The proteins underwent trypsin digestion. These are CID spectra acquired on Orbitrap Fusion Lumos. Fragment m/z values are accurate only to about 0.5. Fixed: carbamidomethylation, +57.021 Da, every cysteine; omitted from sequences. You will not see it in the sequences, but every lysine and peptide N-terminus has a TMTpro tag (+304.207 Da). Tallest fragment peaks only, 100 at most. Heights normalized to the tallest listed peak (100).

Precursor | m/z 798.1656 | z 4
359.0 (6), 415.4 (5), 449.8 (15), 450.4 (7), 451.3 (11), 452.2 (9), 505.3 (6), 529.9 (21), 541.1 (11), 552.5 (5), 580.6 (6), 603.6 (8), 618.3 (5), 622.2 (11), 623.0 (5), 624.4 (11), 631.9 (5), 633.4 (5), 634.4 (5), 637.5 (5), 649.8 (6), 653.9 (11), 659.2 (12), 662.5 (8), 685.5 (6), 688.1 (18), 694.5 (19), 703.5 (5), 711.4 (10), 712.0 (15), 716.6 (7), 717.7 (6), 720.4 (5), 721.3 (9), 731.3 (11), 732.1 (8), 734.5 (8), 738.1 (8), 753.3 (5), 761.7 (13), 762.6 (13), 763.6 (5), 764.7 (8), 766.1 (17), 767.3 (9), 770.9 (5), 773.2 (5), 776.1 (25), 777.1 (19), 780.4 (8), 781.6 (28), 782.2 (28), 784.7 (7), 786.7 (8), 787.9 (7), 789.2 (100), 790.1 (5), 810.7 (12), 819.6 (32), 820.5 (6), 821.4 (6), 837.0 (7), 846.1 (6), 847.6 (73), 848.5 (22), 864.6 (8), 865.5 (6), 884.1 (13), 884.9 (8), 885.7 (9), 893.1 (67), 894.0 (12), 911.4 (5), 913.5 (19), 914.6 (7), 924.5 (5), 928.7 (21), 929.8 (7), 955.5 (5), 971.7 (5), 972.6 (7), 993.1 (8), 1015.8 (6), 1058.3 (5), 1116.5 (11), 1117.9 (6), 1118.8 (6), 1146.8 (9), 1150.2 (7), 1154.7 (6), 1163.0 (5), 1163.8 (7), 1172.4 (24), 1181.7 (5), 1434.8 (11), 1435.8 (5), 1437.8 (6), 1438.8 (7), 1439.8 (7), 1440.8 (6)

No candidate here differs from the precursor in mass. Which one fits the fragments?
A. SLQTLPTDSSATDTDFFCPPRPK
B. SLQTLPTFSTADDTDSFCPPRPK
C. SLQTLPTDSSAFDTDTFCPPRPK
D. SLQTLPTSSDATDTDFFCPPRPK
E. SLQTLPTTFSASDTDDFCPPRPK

C.

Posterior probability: 99%
Labelled peaks:
451.3	y1
449.8	y5^2
529.9	y6^2
653.9	y8^2
711.4	y9^2
893.1	y12^2
928.7	y13^2
1172.4	y18^2
505.3	b2
633.4	b3
734.5	b4
847.6	b5
993.1	b16^2
1146.8	b18^2
884.1	y12-H2O^2
694.5	b11-H2O^2
819.6	y11^2 or y19^3
848.5	b5 iso1